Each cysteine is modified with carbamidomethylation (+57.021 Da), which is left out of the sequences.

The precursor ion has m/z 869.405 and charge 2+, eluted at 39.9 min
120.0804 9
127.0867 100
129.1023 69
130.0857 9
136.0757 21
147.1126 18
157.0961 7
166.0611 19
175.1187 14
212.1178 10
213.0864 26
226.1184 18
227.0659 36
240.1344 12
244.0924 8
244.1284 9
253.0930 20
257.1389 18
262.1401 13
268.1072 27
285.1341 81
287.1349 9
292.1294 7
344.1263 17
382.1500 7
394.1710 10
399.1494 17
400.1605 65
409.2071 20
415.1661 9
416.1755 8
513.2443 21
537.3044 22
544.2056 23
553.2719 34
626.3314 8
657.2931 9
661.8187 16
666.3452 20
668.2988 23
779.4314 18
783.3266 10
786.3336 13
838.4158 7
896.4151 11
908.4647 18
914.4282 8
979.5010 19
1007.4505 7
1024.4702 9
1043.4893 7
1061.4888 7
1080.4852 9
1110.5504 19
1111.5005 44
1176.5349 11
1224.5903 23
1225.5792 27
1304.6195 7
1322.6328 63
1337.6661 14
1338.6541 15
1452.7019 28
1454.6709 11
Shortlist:
* FHDLLSQLDDQYSR at M+1 | fairly high, 90%
Modified residues: none
Monoisotopic mass: 1735.8166 Da
Intensity explained: 35%
Backbone bonds with an ion: 10 of 13
Source protein: Signal transducer and activator of transcription 1-alpha/beta (STAT1, P42224)
Species: Homo sapiens
Observed mass: 1736.795 Da (M+1 peak)
Explained peaks:
y1 +R	175.12
y4 +QYS	553.27
y5 +D	668.30
y6 +D	783.33
y7 +L	896.42
y8 +Q	1024.47
y9 +S	1111.50
y10 +L	1224.59
y11 +L	1337.67
y12 +D	1452.70
b2 +FH	285.13
b3 +D	400.16
b4 +L	513.24
b5 +L	626.33
y8-NH3	1007.45
b3-H2O	382.15
a2	257.14
Imm-F	120.08
Imm-Y	136.08

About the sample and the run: Organism of origin: Homo sapiens. Peptides were generated by digestion with trypsin. How were the ions fragmented? By HCD.